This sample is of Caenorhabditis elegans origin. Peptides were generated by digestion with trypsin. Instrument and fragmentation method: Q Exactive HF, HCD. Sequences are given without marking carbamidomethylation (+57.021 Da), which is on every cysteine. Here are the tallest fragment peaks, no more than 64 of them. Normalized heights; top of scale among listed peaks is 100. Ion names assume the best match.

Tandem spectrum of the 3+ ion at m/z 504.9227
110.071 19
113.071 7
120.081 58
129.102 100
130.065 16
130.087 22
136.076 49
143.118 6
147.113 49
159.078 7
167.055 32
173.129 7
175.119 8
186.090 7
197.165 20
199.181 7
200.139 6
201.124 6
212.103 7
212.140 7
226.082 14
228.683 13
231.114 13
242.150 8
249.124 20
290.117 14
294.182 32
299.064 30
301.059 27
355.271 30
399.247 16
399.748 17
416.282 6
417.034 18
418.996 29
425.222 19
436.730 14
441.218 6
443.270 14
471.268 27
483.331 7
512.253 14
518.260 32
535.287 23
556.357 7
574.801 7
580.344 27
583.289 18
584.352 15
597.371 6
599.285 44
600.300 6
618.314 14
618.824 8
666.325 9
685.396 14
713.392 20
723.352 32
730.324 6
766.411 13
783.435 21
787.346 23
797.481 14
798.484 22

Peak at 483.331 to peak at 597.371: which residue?
The two peaks differ by 114.040; this matches asparagine (N), residue mass 114.043.

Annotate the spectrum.
147.113 is y1 | 294.182 is y2 | 441.218 is y3 | 512.253 is y4 | 599.285 is y5 | 730.324 is y6 | 787.346 is y7 | 355.271 is b3 | 483.331 is b4 | 597.371 is b5 | 783.435 is b7 | 129.102 is y1-H2O | 130.087 is y1-NH3 | 535.287 is y5-CH4SO | 666.325 is y6-CH4SO | 723.352 is y7-CH4SO | 580.344 is b5-NH3 | 766.411 is b7-NH3 | 290.117 is MSA internal | 120.081 is immonium F

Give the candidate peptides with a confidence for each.
KIIQNEGMSAM(+15.99)FK, probability 0.98